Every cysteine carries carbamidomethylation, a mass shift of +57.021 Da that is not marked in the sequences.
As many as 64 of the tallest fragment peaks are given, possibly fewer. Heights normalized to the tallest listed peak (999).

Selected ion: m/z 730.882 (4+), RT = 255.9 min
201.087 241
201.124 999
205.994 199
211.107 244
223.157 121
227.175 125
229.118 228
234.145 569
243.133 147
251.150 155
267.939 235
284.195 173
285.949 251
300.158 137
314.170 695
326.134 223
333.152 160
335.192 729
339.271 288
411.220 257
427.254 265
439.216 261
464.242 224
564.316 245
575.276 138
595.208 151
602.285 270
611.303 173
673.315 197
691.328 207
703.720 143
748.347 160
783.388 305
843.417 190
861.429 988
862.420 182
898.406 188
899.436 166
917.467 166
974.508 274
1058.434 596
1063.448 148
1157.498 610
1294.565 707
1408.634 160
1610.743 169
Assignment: EVDLYALGLILAELLHVCDTAFETSK (prob. 99%)
Modified residues: only the fixed ones; Intensity explained: 75%; Protein match: Interferon-induced, double-stranded RNA-activated protein kinase (EIF2AK2, P19525); Position in protein: 468-493; Observed mass: 2919.499 Da
Fragment matches: 201.09 = internal-AE; 201.12 = a2; 211.11 = b2-H2O; 227.18 = internal-LI; 229.12 = b2; 234.15 = y2; 243.13 = internal-EL; 251.15 = internal-LH; 284.20 = internal-LGL; 314.17 = internal-LAE; 326.13 = b3-H2O; 335.19 = y3; 427.25 = internal-ILAE; 439.22 = b4-H2O; 464.24 = y4; 602.29 = b5-H2O; 611.30 = y5; 673.32 = b6-H2O; 691.33 = b6; 783.39 = y7; 843.42 = b8-H2O; 861.43 = b8; 898.41 = y8; 917.47 = y16++; 974.51 = b9; 1058.43 = y9; 1157.50 = y10; 1294.57 = y11

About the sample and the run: The sample was sourced from Homo sapiens. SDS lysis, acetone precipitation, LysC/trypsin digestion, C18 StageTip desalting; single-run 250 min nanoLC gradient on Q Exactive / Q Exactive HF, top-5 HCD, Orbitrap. Conditions of this sample: material: cell line; strain: OVKATE. Enzymatic digestion was performed using trypsin. Frag. method: HCD.